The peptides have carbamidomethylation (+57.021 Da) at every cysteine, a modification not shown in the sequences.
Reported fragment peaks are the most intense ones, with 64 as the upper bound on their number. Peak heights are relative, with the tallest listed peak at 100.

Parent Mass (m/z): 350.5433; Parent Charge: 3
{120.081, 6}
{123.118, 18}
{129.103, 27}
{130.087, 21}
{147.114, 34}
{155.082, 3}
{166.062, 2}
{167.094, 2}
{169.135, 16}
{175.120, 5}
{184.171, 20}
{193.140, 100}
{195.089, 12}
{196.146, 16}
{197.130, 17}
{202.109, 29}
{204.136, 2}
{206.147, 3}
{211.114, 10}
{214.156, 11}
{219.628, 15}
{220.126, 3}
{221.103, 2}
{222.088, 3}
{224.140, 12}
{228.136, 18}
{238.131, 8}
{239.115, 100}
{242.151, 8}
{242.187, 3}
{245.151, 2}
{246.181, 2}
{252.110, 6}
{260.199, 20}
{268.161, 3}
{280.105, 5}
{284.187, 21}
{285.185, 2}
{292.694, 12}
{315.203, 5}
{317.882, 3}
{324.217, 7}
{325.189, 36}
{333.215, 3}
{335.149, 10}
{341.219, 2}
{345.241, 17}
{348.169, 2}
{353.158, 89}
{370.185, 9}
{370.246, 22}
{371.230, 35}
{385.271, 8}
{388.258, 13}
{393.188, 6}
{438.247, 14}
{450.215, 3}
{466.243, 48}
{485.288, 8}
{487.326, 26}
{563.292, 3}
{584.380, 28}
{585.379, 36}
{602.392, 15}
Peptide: THNIPVQLK
P(correct): 99%
Formula: C47H80N14O13
Error: +4.9 ppm
Intensity explained: 59%
Bond coverage: 7 of 8
Matched peaks:
129.10: y1-H2O
130.09: y1-NH3
147.11: y1
169.14: internal PV-CO
197.13: internal PV
214.16: internal QL-CO
221.10: b2-H2O
228.14: internal NI
239.12: b2
242.15: internal QL
242.19: y2-H2O
252.11: internal HN
260.20: y2
292.69: y5²⁺
325.19: internal NIP
335.15: b3-H2O
341.22: internal VQL
353.16: b3
370.25: y3-H2O
371.23: y3-NH3
388.26: y3
438.25: a4
466.24: b4
487.33: y4
563.29: b5
584.38: y5

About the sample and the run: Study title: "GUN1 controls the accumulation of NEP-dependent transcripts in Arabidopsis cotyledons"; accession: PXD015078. This one is from Arabidopsis thaliana. Recorded for this sample: strain: Col-0; genotype: wild type; material: seedlings (cotyledons); treatment: lincomycin; time: 6 days after sowing; extract: soluble protein fraction. enzyme=trypsin. These spectra were measured on Q Exactive.